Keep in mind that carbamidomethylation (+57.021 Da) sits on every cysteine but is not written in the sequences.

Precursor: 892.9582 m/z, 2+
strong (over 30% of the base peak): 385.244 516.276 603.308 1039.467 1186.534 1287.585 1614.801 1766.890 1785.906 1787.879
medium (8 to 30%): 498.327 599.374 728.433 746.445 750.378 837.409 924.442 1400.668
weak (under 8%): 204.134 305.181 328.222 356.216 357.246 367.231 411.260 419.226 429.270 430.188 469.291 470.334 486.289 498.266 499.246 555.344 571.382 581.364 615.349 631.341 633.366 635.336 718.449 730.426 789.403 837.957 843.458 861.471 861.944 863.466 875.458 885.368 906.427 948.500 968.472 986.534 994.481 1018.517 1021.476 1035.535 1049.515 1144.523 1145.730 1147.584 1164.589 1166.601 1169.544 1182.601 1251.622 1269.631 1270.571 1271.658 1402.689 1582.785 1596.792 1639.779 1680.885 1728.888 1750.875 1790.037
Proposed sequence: GLK[hydroxyisobutyryl]LTFDSSFSPNTGK
Certainty: highly likely
PTMs: hydroxyisobutyrylation on K3
Calculated mass: 1783.8992 Da
Source protein: Non-selective voltage-gated ion channel VDAC1 (Vdac1, Q60932)
Location: 107-122
Protein's organism: Mus musculus
Residues the ladder does not order: G1-L2, G15-K16
Fragment assignments: y2 (204.13), y3 (305.18), int LK[hydroxyisobutyryl] (328.22), a3 (357.25), b3-18 (367.23), b3 (385.24), int K[hydroxyisobutyryl]LT-18 (411.26), y4 (419.23), int K[hydroxyisobutyryl]LT (429.27), a4 (470.33), y5-18 (498.27), b4 (498.33), y5-17 (499.25), y5 (516.28), a5 (571.38), b5-18 (581.36), b5 (599.37), y6 (603.31), a6 (718.45), b6-18 (728.43), b6 (746.45), y7 (750.38), y8 (837.41), b7-18 (843.46), b7 (861.47), y9-18 (906.43), y9 (924.44), b8 (948.50), b9-17 (1018.52), b9 (1035.54), y10 (1039.47), b10-18 (1164.59), b10 (1182.60), y11 (1186.53), b11-18 (1251.62), b11 (1269.63), y12 (1287.59), y13 (1400.67), y14-18 (1596.79), y14 (1614.80)

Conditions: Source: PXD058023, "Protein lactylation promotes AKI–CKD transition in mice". Organism(s): Mus musculus. Conditions of this sample: material: kidney. Protein cleavage by trypsin. Instrument = timsTOF Pro. Processing: isotope clusters collapsed and converted to charge 1; other peaks left as measured.